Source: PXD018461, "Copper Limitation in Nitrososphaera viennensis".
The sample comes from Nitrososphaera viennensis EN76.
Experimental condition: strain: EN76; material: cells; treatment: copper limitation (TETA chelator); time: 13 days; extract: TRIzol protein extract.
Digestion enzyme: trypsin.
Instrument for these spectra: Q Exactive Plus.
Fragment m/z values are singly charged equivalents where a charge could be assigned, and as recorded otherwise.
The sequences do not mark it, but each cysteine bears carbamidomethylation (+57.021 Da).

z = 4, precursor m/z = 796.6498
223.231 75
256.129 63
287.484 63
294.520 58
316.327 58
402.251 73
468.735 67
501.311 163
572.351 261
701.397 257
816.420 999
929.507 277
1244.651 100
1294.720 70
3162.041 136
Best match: TAIDSGASPDEVRQDVQAVSDLLDEAVQVR
Conf.: toss-up, 60%
Other contenders: n/a
Measured neutral mass: 3182.570 Da
Marked peaks:
  256.13 int. ASP
  402.25 y3
  501.31 y4
  572.35 y5
  701.40 y6
  816.42 y7
  929.51 y8
  1244.65 y11